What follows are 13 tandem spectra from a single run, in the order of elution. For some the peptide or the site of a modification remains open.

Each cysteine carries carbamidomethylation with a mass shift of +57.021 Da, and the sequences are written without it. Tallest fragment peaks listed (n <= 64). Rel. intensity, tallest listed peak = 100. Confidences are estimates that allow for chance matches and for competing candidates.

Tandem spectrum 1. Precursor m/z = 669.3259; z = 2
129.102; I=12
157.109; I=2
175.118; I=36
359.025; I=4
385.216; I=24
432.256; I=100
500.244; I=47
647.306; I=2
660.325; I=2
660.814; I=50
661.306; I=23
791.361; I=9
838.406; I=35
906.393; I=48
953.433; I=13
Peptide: RLDDYQN[Deamidated]GTVR
Confidence in the match: almost certain
Next best: n/a
Chemical formula: C55H88N18O21; Theoretical neutral mass: 1336.6371 Da; Observed mass: 1336.637 Da
Explained peaks:
  157.11 y1-H2O
  175.12 y1
  385.22 b3
  432.26 y4
  500.24 b4
  660.33 p-H2O++
  660.81 p-NH3++
  791.36 b6
  838.41 y7
  906.39 b7
  953.43 y8

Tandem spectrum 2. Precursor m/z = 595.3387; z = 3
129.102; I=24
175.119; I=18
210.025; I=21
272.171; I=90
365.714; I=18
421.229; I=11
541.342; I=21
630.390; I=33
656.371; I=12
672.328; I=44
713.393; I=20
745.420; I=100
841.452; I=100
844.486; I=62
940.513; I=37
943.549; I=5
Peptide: LRSALN[Deamidated]GQVVDGGAGLKK
Confidence in the match: highly likely
Next best: n/a
Chemical formula: C76H134N24O25; Theoretical neutral mass: 1782.9952 Da; Observed mass: 1782.994 Da
Explained peaks:
  129.10 y1-H2O
  421.23 b8++
  541.34 b5
  630.39 y7
  656.37 b6
  713.39 b7
  745.42 y8
  841.45 b8
  844.49 y9
  940.51 b9
  943.55 y10

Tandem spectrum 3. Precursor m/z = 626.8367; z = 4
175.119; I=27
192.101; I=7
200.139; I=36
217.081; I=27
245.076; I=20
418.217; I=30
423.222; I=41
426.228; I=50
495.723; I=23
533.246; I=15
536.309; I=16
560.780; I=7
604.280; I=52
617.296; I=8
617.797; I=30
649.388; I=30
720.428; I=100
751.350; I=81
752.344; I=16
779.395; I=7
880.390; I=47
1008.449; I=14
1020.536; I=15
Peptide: AKYTGTEQQHLKGNNIALIFEK via the M+1 peak
Confidence in the match: more likely than not
Next best: n/a
Observed mass: 2503.318 Da (M+1 peak)
Explained peaks:
  200.14 b2
  423.22 y3
  495.72 b9-NH3++
  536.31 y4
  649.39 y5
  720.43 y6
  751.35 b7
  1020.54 y18++

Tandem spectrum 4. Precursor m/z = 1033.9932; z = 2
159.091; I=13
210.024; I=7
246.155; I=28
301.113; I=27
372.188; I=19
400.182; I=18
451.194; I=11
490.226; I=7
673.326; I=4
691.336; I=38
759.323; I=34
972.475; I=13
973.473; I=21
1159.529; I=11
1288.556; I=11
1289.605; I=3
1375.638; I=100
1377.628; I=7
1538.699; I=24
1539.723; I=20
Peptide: DQGVKYPTGFTIPGDEDAR via the M+1 peak
Confidence in the match: highly likely
Next best: DQGVKYPTGFTIPGDDEAR via the M+1 peak - less likely
The evidence is split between these peptides.
Chemical formula: C90H136N24O32; Theoretical neutral mass: 2064.9752 Da; Observed mass: 2065.972 Da (M+1 peak)
Explained peaks (first sequence):
  246.16 y2
  301.11 b3
  372.19 a4
  400.18 b4
  490.23 y4
  673.33 b6-H2O
  691.34 b6
  759.32 y7
  1159.53 y11-H2O
  1375.64 y13
  1538.70 y14

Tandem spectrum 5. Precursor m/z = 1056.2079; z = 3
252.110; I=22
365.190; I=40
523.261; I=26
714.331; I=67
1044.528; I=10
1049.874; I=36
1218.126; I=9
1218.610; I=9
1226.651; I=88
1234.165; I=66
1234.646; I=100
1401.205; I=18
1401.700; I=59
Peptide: GHGLPHDPFNAIVGPRPIGWISSQDREGR via the M+1 peak
Confidence in the match: about even
Next best: n/a
Observed mass: 3165.602 Da (M+1 peak)
Explained peaks:
  252.11 b3
  365.19 b4
  714.33 b7
  1049.87 p-H2O+++
  1218.13 y22-NH3++
  1226.65 y22++
  1401.21 y25++
  1401.70 y25++ M+1

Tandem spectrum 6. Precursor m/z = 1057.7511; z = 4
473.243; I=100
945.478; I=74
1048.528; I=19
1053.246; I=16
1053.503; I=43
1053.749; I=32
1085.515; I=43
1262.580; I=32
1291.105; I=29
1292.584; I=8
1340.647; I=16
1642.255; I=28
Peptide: HATDLGCGPGNSTEVLLQRYPDAQVTALDSDPDMIDKAR via the M+1 peak
Confidence in the match: less likely
Next best: HATDLGCGPGN[Deamidated]STEVLLQRYPDAQVTALDSDPDMIDKAR - less likely; HATDLGCGPGNSTEVLLQRYPDAQ[Deamidated]VTALDSDPDMIDKAR - less likely
Observed mass: 4226.975 Da (M+1 peak)
Explained peaks (first sequence):
  473.24 y8++
  945.48 y8
  1053.25 p-NH3++++
  1053.50 p-NH3++++ M+1
  1053.75 p-NH3++++ M+2
  1085.52 b20++
  1262.58 y11
  1291.11 b24++
  1340.65 b25++

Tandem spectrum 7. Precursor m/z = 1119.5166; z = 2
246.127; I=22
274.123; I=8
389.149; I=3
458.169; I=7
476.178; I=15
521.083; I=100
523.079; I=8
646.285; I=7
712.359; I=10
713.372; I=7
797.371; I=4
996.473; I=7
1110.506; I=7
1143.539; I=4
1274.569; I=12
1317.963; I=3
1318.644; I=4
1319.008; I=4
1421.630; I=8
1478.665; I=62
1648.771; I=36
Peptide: CIDSLGIGFMFAQSHHSAMK via the M+1 peak
Confidence in the match: almost certain
Next best: n/a
Chemical formula: C97H149N27O28S3; Theoretical neutral mass: 2236.0228 Da; Observed mass: 2237.019 Da (M+1 peak)
Explained peaks:
  246.13 a2
  274.12 b2
  389.15 b3
  458.17 b4-H2O
  476.18 b4
  646.29 b6
  797.37 y7
  996.47 y9
  1110.51 p-NH3++
  1143.54 y10
  1274.57 y11
  1421.63 y12
  1478.67 y13
  1648.77 y15

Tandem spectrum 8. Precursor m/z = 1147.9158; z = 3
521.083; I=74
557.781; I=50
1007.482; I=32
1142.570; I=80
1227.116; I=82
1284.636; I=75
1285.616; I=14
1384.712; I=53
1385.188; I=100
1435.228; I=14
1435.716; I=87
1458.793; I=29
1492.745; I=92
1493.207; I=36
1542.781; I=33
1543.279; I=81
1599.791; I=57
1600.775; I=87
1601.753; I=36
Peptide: GVSLTNTSIDGLLLEGGQVSFTHPYNQSGHRR via the M+1 peak
Confidence in the match: about even
Next best: GVSLTN[Deamidated]TSIDGLLLEGGQVSFTHPYNQSGHRR - less likely
Deamidation and a 13C precursor both add about 1 Da.
Observed mass: 3440.726 Da (M+1 peak)
Explained peaks (first sequence):
  557.78 y9++
  1227.12 y22++
  1284.64 y23++
  1384.71 y25++
  1435.23 y26++
  1542.78 y28++
  1543.28 y28++ M+1

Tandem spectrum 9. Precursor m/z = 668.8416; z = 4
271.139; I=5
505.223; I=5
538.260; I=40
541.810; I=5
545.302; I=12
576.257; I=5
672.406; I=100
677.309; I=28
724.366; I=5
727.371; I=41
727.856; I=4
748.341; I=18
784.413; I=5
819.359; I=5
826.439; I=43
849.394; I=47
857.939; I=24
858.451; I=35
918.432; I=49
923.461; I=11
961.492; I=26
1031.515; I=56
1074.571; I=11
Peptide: KAINDGQVMFIDQHLSETVEQLR via the M+1 peak
Confidence in the match: highly likely
Next best: n/a
Chemical formula: C115H187N33O38S; Theoretical neutral mass: 2670.3435 Da; Observed mass: 2671.337 Da (M+1 peak)
Explained peaks:
  545.30 y4
  727.37 b7
  784.41 y13++
  826.44 b8
  857.94 y14++
  923.46 y15++
  961.49 y8
  1074.57 y9

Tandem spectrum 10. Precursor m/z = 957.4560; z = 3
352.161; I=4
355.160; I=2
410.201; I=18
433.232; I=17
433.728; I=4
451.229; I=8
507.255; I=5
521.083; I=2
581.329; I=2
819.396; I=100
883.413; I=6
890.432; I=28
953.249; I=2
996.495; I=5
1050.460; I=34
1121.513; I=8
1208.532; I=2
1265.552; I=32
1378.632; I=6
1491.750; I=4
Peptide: YIQKQ[Deamidated]TGADM[Oxidation]LLWDGACIVHEEFK via the M+1 peak
Confidence in the match: less likely
Next best: YIQ[Deamidated]KQTGADM[Oxidation]LLWDGACIVHEEFK via the M+1 peak - less likely; YIQKQTGADM[Oxidation]LLWDGACIVHEEFK via the M+2 peak - less likely
Deamidation and a 13C precursor both add about 1 Da.
Observed mass: 2869.346 Da (M+1 peak)
Explained peaks (first sequence): no ion series assigned

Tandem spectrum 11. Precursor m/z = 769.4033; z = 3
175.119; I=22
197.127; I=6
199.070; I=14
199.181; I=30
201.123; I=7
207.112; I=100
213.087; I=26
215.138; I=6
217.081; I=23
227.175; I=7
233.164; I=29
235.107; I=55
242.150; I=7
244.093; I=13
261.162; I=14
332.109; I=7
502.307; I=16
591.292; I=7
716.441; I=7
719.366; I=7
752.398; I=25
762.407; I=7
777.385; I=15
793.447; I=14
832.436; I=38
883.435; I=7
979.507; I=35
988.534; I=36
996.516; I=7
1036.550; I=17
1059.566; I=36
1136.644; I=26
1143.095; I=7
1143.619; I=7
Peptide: SFISVQYAADKVLMYSGQGLK via the M+1 peak
Confidence in the match: highly likely
Next best: n/a
Chemical formula: C105H165N25O31S; Theoretical neutral mass: 2304.1824 Da; Observed mass: 2305.188 Da (M+1 peak)
Explained peaks:
  207.11 a2
  235.11 b2
  502.31 y5
  752.40 y7
  883.44 y8
  979.51 y18++
  996.52 y9

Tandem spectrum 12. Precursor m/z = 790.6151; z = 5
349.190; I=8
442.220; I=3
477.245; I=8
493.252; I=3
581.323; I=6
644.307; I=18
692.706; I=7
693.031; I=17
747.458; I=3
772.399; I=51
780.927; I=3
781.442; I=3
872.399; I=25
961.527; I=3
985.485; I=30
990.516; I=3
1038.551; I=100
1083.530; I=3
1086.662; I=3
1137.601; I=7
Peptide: IAHGMFSGALISAAVACTLPGPGTIYLGQQMSFQKPVK via the M+2 peak
Confidence in the match: about even
Next best: n/a
Observed mass: 3948.039 Da (M+2 peak)
Explained peaks:
  493.25 b10++
  692.71 y19+++
  872.40 b9
  961.53 y17++
  985.49 b10
  1038.55 y19++

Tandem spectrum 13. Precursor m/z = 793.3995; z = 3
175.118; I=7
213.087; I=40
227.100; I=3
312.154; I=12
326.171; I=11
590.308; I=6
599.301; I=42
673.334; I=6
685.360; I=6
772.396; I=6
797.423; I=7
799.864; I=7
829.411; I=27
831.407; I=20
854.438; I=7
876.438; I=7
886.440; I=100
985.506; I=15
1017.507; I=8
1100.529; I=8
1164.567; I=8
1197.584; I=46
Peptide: LGM[Oxidation]PEVGIGYFPDVGGSYFLSR via the M+1 peak
Confidence in the match: highly likely
Next best: n/a
Chemical formula: C110H161N25O32S; Theoretical neutral mass: 2376.1460 Da; Observed mass: 2377.177 Da (M+1 peak)
Explained peaks:
  175.12 y1
  213.09 internal PD
  227.10 internal PE
  312.15 internal PDV
  326.17 internal PEV
  599.30 y11++
  685.36 y5
  772.40 y6
  829.41 y7
  886.44 y8
  985.51 y9
  1100.53 y10
  1197.58 y11

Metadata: Origin (species): Pseudomonas putida KT2440. Sample conditions: strain: PaW85 (KT2440 isogenic); material: whole cells; genotype: wild type; medium: M9 glucose + casamino acids; time: mid-log phase. Protease used: trypsin. The peptides were measured on LTQ Orbitrap XL.